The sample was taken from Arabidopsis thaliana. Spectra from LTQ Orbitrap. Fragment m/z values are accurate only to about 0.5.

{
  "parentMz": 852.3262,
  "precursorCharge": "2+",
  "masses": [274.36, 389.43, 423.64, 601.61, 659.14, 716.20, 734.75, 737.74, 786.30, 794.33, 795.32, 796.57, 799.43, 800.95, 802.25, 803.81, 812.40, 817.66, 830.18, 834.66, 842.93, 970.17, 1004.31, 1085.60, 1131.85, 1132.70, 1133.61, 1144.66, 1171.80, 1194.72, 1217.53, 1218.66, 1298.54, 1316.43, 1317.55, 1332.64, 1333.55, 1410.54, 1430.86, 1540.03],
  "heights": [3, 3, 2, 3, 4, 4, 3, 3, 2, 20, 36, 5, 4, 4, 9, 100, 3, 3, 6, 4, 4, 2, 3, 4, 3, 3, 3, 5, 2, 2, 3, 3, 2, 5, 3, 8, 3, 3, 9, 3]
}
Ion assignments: 389.43 (y3); 734.75 (y6); 659.14 (y11++); 1430.86 (y12); 716.20 (y12++); 795.32 (y13++); 274.36 (b2); 1085.60 (b9); 601.61 (y5-H2O); 1218.66 (y11-H3PO4); 1332.64 (y12-H3PO4); 1217.53 (b11-H3PO4); 803.81 (prec-H3PO4++); 1333.55 (y12-H3PO4 isotope)
Putative peptide: LC(cam)NGQS(ph)DDDETLEK
ID confidence: 0.98
Mods: carbamidomethylation on C2 and phosphorylation on S6; Formula: C63H103N18O33PS; Calculated monoisotopic mass: 1702.6393 Da; Precursor mass error: -0.9 ppm; Intensity explained: 63%; Bonds covered: 6 of 13